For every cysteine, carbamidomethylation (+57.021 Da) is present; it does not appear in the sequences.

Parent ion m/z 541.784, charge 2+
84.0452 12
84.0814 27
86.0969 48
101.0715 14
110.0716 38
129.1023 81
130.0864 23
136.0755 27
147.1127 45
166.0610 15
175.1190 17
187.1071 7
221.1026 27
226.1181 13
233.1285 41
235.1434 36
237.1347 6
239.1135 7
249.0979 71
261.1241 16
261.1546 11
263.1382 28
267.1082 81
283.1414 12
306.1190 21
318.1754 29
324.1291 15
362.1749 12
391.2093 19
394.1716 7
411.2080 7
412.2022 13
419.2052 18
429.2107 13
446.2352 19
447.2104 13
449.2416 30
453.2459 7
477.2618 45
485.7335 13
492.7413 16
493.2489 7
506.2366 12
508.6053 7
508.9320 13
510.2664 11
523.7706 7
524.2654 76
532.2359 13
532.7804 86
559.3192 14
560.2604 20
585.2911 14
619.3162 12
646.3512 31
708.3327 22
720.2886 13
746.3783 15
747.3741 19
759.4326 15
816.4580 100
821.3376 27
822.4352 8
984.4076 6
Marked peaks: 84.0452 Imm-E-H2O, 84.0814 Imm-K-NH3, 86.0969 Imm-L/I, 101.0715 Imm-Q, 110.0716 Imm-H, 129.1023 y1-H2O, 130.0864 y1-NH3, 147.1127 y1, 239.1135 a2, 249.0979 b2-H2O, 261.1546 y2, 267.1082 b2, 306.1190 b3-H2O, 318.1754 y3, 324.1291 b3, 419.2052 b4-H2O, 429.2107 y4-NH3, 446.2352 y4, 477.2618 y9 2+, 506.2366 b5-H2O, 532.7804 p-H2O 2+, 559.3192 y5, 619.3162 b6-H2O, 646.3512 y6, 747.3741 b7-H2O, 759.4326 y7, 816.4580 y8
Candidates:
#1 EHGLSIQGNK (confidence 0.99)
Formula: C45H75N15O16 | Monoisotopic mass: 1081.5516 Da | Cleavages seen: 9 of 9 | Taxon: Homo sapiens | Observed mass: 1081.553 Da | Residues the ladder does not order: none

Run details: Organism: Homo sapiens. Recorded for this sample: strain: U2OS; treatment: hydroxyurea; time: 24 h; extract: His10-SUMO-2 conjugate purification (denaturing). Enzyme: trypsin. The fragmentation method was HCD.